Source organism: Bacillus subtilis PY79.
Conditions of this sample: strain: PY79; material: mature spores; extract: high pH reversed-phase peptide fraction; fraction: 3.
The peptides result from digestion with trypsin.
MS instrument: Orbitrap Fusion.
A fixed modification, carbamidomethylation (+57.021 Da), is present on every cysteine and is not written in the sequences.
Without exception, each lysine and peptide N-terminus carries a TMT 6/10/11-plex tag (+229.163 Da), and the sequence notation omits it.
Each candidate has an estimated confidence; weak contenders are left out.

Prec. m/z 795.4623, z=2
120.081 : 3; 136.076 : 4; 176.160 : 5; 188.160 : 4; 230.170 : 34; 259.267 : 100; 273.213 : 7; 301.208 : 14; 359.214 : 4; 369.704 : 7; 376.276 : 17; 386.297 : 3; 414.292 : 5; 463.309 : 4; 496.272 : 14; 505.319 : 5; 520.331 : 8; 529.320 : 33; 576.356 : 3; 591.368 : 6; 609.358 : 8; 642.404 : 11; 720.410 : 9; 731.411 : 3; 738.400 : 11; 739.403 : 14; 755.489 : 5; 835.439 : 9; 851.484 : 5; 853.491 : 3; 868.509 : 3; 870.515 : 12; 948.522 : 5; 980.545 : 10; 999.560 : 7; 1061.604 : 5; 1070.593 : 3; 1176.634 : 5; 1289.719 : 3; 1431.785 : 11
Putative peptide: AIDLIDEAGSK - 0.75 or AIDLLDEAGSK - 0.25
Precursor neutral mass: 1588.910 Da
Peak assignments for the leading candidate:
376.276	y1
463.309	y2
520.331	y3
591.368	y4
720.410	y5
835.439	y6
948.522	y7
1061.604	y8
1176.634	y9
1289.719	y10
301.208	b1
414.292	b2
529.320	b3
642.404	b4
755.489	b5
870.515	b6
999.560	b7
1070.593	b8
273.213	a1
386.297	a2
230.170	intact tag